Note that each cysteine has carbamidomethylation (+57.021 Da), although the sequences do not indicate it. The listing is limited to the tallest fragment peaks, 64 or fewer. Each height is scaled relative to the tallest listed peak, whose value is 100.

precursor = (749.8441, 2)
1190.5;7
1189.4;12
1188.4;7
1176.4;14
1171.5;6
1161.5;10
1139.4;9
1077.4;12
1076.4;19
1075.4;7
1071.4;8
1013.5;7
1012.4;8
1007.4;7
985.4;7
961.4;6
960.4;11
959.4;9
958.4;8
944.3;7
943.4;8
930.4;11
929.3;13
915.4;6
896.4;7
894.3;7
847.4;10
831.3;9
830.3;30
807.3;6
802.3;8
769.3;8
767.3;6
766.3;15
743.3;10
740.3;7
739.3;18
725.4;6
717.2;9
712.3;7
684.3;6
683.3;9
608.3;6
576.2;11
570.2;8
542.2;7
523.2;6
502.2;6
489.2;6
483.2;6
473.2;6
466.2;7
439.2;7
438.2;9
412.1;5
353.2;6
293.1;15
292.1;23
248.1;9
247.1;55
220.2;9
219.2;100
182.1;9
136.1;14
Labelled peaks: {"136.1": "imm(Y)", "182.1": "y1", "219.2": "a2", "247.1": "b2", "292.1": "y2-H2O", "570.2": "y4", "712.3": "b7", "769.3": "b8", "929.3": "b9", "1076.4": "b10", "1077.4": "b10 isotope", "1139.4": "y10", "1161.5": "a11", "1171.5": "b11-H2O", "1189.4": "b11", "1190.5": "b11 isotope"}
Suggested sequence: FVLSAGHGCM[+15.9949]LQY (0.99)
Calculated mass: 1497.6745 Da | Precursor mass error: -0.5 ppm | Intensity explained: 43% | Bonds covered: 8 of 12 | Taxon: Trichodesmium erythraeum | Measured neutral mass: 1497.674 Da | Order not shown by the fragments: F1-V2, S4-H7

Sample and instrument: In terms of species, the sample is from Trichodesmium erythraeum IMS101. Digestion protease: trypsin. Instrument | Orbitrap Fusion. The fragment scans are low resolution (about ±0.5 m/z).